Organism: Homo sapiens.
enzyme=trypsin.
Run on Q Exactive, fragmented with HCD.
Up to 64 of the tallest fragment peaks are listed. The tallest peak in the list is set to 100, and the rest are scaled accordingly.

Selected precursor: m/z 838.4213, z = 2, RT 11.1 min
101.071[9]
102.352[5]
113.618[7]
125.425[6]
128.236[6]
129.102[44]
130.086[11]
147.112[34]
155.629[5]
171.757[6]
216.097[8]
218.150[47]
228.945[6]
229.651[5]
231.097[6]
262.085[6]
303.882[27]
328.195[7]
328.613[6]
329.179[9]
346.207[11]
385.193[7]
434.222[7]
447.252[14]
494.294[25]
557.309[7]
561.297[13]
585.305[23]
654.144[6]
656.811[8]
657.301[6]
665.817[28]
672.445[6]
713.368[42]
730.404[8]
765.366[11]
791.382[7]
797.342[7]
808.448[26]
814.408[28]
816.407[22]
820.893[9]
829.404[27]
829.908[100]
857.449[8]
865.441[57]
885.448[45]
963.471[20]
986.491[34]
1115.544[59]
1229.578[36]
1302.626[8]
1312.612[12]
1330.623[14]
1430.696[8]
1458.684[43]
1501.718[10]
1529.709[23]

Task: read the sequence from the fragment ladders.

Precursor neutral mass is 1674.828 Da (m/z 838.4213, charge state 2+).

For the y series, read from the C-terminus and start from water plus a proton (19.018):
y1 147.112: +128.094 = K
y2 218.150: +71.038 = A
y3 346.207: +128.057 = Q
y4 447.252: +101.045 = T
y5 561.297: +114.045 = N
y7 791.382: +230.085 = a gap (could be E + T, in either order)
y9 963.471: +172.089 = a gap (could be A + T, in either order)
Subtract the last y ion from the whole peptide (MH+): 712.36 = a stretch of undetermined residues

The b series goes from the N-terminus, and its starting value is a proton (1.007):
b 385.193: +384.186 = a stretch of undetermined residues
b 585.305: +200.112 = a gap (could be L/I + S, or T + V, in either order)
b 713.368: +128.063 = Q
b 814.408: +101.040 = T
b 885.448: +71.040 = A
b 986.491: +101.043 = T
b 1115.544: +129.053 = E
b 1229.578: +114.034 = N
b 1330.623: +101.045 = T
b 1458.684: +128.061 = Q
b 1529.709: +71.025 = A
Delta mass, final b ion to full peptide (MH+ minus water): 128.12 = K

That gives <384.186><200.112>QTATENTQAK; these steps do not settle the rest.

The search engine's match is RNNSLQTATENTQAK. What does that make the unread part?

384.186: RNN, 384.187 by calculation
200.112: SL, 200.116 by calculation
Peptide mass: 1674.829 Da (calculated).

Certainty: 0.99
Marked peaks:
y1	147.112
y2	218.150
y3	346.207
y4	447.252
y5	561.297
y7	791.382
y9	963.471
b3	385.193
b5	585.305
b6	713.368
b7	814.408
b8	885.448
b9	986.491
b10	1115.544
b11	1229.578
b12	1330.623
b12^2	665.817
b13	1458.684
b14	1529.709
b14^2	765.366
y1-H2O	129.102
y1-NH3	130.086
y3-H2O	328.195
y3-NH3	329.179
y14-H2O	1501.718
b8-H2O^2	434.222
b12-H2O	1312.612
b12-H2O^2	656.811
b12-NH3^2	657.301
a5	557.309
a8	857.449
a12	1302.626
a13	1430.696
p-H2O^2	829.404
p-NH3^2	829.908
int. NT	216.097
int. TE	231.097
immonium Q	101.071